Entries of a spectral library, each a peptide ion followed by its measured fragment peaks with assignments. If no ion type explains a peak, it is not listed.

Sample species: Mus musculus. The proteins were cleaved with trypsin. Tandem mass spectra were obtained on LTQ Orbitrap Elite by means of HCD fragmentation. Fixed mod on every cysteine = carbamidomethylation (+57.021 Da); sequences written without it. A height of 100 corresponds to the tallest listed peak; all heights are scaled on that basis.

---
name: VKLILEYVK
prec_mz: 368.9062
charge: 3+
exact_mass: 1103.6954
mz: [129.102, 130.086, 136.076, 147.113, 199.180, 227.176, 228.171, 243.134, 246.181, 265.119, 293.113, 341.258, 355.271, 409.245, 426.344, 454.339, 520.277, 538.287, 651.370, 764.455]
intensity: [80, 34, 100, 79, 25, 12, 29, 13, 49, 18, 27, 27, 24, 50, 13, 35, 47, 66, 23, 12]
ann: ["y1-18", "y1-17", "imm. Y", "y1", "int. LI-28", "int. LI", "b2", "int. LE", "y2", "int. EY-28", "int. EY", "b3", "int. KLI", "y3", "a4", "b4", "y4-18", "y4", "y5", "y6"]
Probability correct: 0.99

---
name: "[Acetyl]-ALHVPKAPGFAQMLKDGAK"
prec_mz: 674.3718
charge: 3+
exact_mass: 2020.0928
mz: [120.081, 129.102, 130.086, 147.112, 209.140, 226.155, 237.134, 275.171, 297.192, 336.201, 364.198, 373.187, 390.197, 463.266, 518.293, 631.376, 631.832, 667.351, 668.698, 759.450, 762.417, 771.417, 779.923, 829.459, 961.512, 1262.656, 1333.688]
intensity: [15, 61, 11, 20, 11, 17, 16, 19, 12, 12, 100, 7, 11, 59, 10, 14, 40, 15, 9, 10, 19, 7, 54, 14, 17, 28, 9]
ann: ["imm. F", "y1-18", "y1-17", "y1", "int. HV-28", "int. PK", "int. HV", "y3", "int. PKA", "a3", "b3", "int. QML", "y4", "b4", "y5", "y6", "y12^2+", "y13^2+", "precursor-17^3+", "b7", "y7", "y15-17^2+", "y15^2+", "y16^2+", "y9", "y12", "y13"]
Probability correct: 0.99